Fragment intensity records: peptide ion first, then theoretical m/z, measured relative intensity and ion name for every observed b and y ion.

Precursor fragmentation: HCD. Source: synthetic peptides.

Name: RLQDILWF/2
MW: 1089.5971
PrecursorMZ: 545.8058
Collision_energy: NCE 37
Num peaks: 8
166.0863 36 y1
352.1656 7 y2
398.2510 5 b3
463.2664 3 b7(2+)
513.2780 83 b4
626.3621 70 b5
739.4461 100 b6
925.5254 13 b7

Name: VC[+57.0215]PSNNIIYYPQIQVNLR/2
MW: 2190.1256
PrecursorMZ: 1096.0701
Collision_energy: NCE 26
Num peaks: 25
175.1190 3 y1
260.1064 11 b2
288.2030 2 y2
402.2459 7 y3
501.3144 6 y4
558.2341 2 b5
629.3729 12 y5
672.2770 4 b6
742.4570 4 y6
785.3610 18 b7
870.5156 2 y7
898.4451 9 b8
966.5205 62 y16(2+)
967.5684 100 y8
1046.5359 6 y17(2+)
1061.5084 10 b9
1130.6317 54 y9
1224.5718 11 b10
1293.6949 64 y10
1406.7791 61 y11
1519.8632 10 y12
1562.7672 2 b13
1633.9060 6 y13
1747.9490 2 y14
1932.0338 6 y16

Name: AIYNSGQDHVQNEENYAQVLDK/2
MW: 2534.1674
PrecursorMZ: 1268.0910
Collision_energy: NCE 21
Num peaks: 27
262.1397 14 y2
375.2238 41 y3
474.2922 34 y4
602.3508 21 y5
673.3879 28 y6
836.4512 14 y7
849.3737 38 b8
931.9006 14 b16(2+)
950.4942 28 y8
986.4326 31 b9
993.9612 24 y17(2+)
1031.4485 14 b18(2+)
1037.4773 21 y18(2+)
1079.5367 21 y9
1080.9827 41 b19(2+)
1085.5011 52 b10
1094.4987 31 y19(2+)
1137.5248 28 b20(2+)
1176.0304 31 y20(2+)
1195.0382 100 b21(2+)
1213.5596 34 b11
1322.6223 21 y11
1327.6025 14 b12
1450.6809 34 y12
1456.6451 24 b13
1549.7493 17 y13
1862.7939 14 b16

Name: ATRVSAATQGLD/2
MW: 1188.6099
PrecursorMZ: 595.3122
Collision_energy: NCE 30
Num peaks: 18
134.0448 7 y1
173.0921 2 b2
247.1288 21 y2
304.1503 7 y3
329.1932 5 b3
379.7114 9 b8(2+)
428.2616 3 b4
432.2089 8 y4
443.7407 8 b9(2+)
472.2514 48 b10(2+)
515.2936 6 b5
528.7935 5 b11(2+)
533.2566 4 y5
586.3307 13 b6
657.3679 33 b7
758.4155 26 b8
886.4741 44 b9
943.4955 100 b10

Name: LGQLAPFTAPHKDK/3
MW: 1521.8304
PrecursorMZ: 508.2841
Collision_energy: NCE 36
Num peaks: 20
147.1128 13 y1
171.1128 19 b2
262.1397 14 y2
299.1714 61 b3
312.6768 7 y5(2+)
390.2347 21 y3
398.7192 2 y7(2+)
412.2554 3 b4
472.2534 6 y8(2+)
483.2926 3 b5
520.7798 56 y9(2+)
527.2936 17 y4
556.2984 13 y10(2+)
624.3464 100 y5
695.3835 20 y6
796.4312 53 y7
943.4996 39 y8
1040.5524 67 y9
1111.5895 12 y10
1224.6736 3 y11